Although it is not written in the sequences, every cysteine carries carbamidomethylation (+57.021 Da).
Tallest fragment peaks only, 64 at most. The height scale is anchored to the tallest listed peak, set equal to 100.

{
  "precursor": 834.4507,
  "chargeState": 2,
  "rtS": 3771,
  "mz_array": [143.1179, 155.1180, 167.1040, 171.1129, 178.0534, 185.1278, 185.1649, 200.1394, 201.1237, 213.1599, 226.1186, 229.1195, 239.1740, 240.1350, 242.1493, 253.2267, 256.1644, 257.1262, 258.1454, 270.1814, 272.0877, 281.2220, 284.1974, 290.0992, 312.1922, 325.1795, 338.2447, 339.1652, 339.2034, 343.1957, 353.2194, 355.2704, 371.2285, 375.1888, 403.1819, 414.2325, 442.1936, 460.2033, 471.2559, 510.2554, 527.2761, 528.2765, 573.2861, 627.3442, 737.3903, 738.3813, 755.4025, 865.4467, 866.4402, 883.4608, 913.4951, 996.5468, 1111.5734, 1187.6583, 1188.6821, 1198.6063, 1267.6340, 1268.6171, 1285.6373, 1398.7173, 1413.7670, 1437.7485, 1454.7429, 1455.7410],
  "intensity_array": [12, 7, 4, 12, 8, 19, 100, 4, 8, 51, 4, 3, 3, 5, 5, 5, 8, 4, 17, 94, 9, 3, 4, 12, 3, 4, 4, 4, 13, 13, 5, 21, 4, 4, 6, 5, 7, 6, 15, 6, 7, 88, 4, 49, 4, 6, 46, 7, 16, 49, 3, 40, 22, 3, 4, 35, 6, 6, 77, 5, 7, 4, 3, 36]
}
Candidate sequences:
1. VIGLSSDLQQVGGASAR(+10.01) (prob. 99%)
Modifications: a heavy SILAC label on R17 | Molecular formula: C63[13C]6H120N18[15N]4O25 | Theoretical neutral mass: 1666.8878 Da | Mass error: -0.6 ppm | Matched intensity: 86% | Protein match: Eukaryotic translation initiation factor 3 subunit F (EIF3F, O00303) | Residues: 262-278 | Protein's organism: Homo sapiens | Measured neutral mass: 1666.887 Da | Residues the ladder does not order: V1-I2
Matched peaks: 185.1278 y1+ | 256.1644 y2+ | 343.1957 y3+ | 414.2325 y4+ | 471.2559 y5+ | 528.2765 y6+ | 627.3442 y7+ | 755.4025 y8+ | 883.4608 y9+ | 996.5468 y10+ | 1111.5734 y11+ | 1198.6063 y12+ | 1285.6373 y13+ | 1398.7173 y14+ | 1455.7410 y15+ | 213.1599 b2+ | 270.1814 b3+ | 913.4951 b9+ | 737.3903 y8-H2O+ | 738.3813 y8-NH3+ | 865.4467 y9-H2O+ | 866.4402 y9-NH3+ | 1267.6340 y13-H2O+ | 1268.6171 y13-NH3+ | 185.1649 a2+ | 143.1179 internal IG-CO | 171.1129 internal IG | 201.1237 internal LS | 229.1195 internal DL | 240.1350 internal GLS-H2O | 242.1493 internal LQ | 257.1262 internal QQ | 258.1454 internal GLS | 272.0877 internal SSD-H2O | 284.1974 internal IGL | 290.0992 internal SSD | 371.2285 internal IGLS | 403.1819 internal LSSD

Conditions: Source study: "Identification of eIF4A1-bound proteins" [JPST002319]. The material is from Homo sapiens. SILAC labelling (light naive, heavy SBP-eIF4A1); streptavidin pulldown from lysates; pulldowns pooled; LC-MS/MS on Q Exactive. The protease here was trypsin. Instrument = Q Exactive.